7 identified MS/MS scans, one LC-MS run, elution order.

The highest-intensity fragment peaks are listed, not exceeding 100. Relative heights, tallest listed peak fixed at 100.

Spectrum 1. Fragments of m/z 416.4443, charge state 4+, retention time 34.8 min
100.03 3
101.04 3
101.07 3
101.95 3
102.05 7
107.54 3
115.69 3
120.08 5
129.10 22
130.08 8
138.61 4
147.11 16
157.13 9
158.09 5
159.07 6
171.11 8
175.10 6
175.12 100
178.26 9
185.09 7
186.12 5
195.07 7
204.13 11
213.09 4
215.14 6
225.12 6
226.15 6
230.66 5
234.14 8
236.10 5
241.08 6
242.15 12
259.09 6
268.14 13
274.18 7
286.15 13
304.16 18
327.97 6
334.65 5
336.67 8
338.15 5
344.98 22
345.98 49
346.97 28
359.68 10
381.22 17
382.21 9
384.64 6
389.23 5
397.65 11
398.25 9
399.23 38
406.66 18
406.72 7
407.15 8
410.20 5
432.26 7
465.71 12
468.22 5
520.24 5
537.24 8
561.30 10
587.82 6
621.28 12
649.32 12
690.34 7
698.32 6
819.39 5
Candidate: QRAEETEEEEKER (99%)
Assignments:
- a1, 101.07
- E immonium, 102.05
- y1-NH3, 158.09
- y1, 175.12
- b2-NH3, 268.14
- y2-H2O, 286.15
- y2, 304.16
- y5-H2O²⁺, 336.67
- y6²⁺, 410.20
- y3, 432.26
- y7-H2O²⁺, 465.71
- b4-NH3, 468.22
- y4, 561.30
- y5, 690.34
- b6-NH3, 698.32
- y6, 819.39

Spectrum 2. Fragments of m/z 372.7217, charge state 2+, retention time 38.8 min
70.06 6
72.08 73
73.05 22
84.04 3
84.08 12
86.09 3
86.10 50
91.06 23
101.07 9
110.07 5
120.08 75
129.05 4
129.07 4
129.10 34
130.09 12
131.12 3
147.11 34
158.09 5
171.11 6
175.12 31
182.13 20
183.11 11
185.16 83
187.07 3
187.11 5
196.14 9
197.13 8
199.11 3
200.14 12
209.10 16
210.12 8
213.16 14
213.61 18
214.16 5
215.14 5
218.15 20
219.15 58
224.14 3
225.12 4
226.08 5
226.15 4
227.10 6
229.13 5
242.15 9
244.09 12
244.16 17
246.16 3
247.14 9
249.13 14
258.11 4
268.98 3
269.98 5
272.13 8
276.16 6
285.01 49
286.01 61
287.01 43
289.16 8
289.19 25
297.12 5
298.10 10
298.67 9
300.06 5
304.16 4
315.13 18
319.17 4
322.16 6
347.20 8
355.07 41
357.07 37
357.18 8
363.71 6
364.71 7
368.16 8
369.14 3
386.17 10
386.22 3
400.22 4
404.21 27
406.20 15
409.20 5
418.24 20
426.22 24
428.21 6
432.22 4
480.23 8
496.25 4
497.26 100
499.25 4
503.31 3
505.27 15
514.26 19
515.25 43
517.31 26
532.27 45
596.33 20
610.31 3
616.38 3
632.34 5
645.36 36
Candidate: QVVATAR (90%)
Assignments:
- V immonium, 72.08
- Q-NH3 immonium, 84.04
- a1, 101.07
- y1-NH3, 158.09
- y1, 175.12
- a2, 200.14
- b2-H2O, 210.12
- y2-NH3, 229.13
- y2, 246.16
- y3, 347.20
- p-H2O²⁺, 363.71
- y4, 418.24
- y5, 517.31
- y6, 616.38

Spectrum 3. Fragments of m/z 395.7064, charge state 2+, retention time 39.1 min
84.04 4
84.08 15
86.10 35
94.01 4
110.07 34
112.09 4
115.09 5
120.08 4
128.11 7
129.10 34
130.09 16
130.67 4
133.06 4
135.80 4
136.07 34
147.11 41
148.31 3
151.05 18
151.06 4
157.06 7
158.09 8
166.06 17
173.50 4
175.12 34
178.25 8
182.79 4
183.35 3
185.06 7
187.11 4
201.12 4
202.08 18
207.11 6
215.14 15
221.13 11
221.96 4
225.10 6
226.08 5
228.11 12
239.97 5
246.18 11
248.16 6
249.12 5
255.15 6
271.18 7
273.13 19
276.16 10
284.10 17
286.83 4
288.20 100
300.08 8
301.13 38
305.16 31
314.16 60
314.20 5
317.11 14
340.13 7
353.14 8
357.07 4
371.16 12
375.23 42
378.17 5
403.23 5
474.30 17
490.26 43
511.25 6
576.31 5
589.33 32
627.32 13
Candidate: SNDVVTR (98%)
Assignments:
- R-NH3 immonium, 112.09
- y1-NH3, 158.09
- y1, 175.12
- b2-NH3, 185.06
- b2, 202.08
- y2, 276.16
- b3-NH3, 300.08
- b3, 317.11
- y3, 375.23
- y4, 474.30
- y5, 589.33

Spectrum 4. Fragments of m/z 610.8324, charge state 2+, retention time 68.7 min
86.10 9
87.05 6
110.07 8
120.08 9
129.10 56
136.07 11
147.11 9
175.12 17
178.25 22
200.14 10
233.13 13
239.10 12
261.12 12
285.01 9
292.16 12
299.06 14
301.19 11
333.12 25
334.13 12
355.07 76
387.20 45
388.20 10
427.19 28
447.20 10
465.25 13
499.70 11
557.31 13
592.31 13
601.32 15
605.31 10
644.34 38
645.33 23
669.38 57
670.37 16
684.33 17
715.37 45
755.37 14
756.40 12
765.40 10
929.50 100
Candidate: KYPYPFIHR (85%)
Assignments:
- L/I immonium, 86.10
- H immonium, 110.07
- F immonium, 120.08
- Y immonium, 136.07
- y1, 175.12
- b2, 292.16
- y7²⁺, 465.25
- y5, 669.38
- y7, 929.50

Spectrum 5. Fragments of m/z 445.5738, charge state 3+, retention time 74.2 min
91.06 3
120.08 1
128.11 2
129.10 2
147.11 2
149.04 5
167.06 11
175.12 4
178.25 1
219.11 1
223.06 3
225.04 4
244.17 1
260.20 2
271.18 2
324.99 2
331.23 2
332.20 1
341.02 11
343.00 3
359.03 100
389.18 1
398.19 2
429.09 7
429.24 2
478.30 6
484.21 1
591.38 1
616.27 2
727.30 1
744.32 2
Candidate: ERDTNQIFALK (90%)
Assignments:
- F immonium, 120.08
- y1-H2O, 129.10
- y1, 147.11
- y2, 260.20
- y3, 331.23
- y4, 478.30
- b4-H2O, 484.21
- y5, 591.38
- b5, 616.27
- b6-NH3, 727.30
- b6, 744.32

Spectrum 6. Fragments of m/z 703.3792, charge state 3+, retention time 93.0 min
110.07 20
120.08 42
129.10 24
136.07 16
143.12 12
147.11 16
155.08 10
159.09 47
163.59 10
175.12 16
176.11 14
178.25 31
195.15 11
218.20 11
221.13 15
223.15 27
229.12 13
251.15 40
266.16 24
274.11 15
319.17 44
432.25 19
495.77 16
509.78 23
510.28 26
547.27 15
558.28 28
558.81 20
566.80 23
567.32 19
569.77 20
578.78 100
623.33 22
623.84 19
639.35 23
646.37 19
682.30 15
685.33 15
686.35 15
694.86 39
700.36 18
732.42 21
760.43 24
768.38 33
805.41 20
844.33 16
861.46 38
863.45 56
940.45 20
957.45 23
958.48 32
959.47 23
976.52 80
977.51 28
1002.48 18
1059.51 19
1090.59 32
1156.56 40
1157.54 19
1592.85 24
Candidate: HLHKPYEINLMEELTLK (90%)
Assignments:
- H immonium, 110.07
- y1-H2O, 129.10
- Y immonium, 136.07
- y1, 147.11
- a2, 223.15
- b2, 251.15
- b8²⁺, 509.78
- b8²⁺ 13C, 510.28
- b9-NH3²⁺, 558.28
- b9²⁺, 566.80
- b10²⁺, 623.33
- y6, 732.42
- y7, 863.45
- y8, 976.52
- y16-NH3²⁺, 977.51
- y9, 1090.59
- y13, 1592.85

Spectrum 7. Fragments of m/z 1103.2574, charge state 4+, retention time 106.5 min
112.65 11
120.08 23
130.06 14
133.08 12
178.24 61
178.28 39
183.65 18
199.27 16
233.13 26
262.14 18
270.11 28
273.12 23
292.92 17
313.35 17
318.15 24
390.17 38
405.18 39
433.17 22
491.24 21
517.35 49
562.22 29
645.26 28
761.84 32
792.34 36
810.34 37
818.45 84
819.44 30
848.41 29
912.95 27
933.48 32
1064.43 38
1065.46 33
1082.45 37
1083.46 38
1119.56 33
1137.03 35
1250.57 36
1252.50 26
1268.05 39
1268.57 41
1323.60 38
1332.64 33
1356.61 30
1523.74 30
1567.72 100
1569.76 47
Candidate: DGPYETFQGSPASQGILQFDM[Oxidation]WDQKPYGMWDWDTLRK (85%) / DGPYETFQGSPASQGILQFDMWDQKPYGM[Oxidation]WDWDTLRK (5%)
Assignments, taking the likeliest candidate:
- F immonium, 120.08
- b3, 270.11
- GPY internal, 318.15
- PYE internal, 390.17
- a4, 405.18
- b4, 433.17
- y4, 517.35
- b5, 562.22
- b6-H2O, 645.26
- b7, 810.34
- y6, 818.45
- y13²⁺, 848.41
- y7, 933.48
- b10-H2O, 1064.43
- b10, 1082.45
- b10 13C, 1083.46
- y8, 1119.56
- y12, 1567.72

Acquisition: Experimental condition: organism: Saccharomyces cerevisiae. Proteins were cut into peptides with trypsin. Fragmentation was carried out by HCD.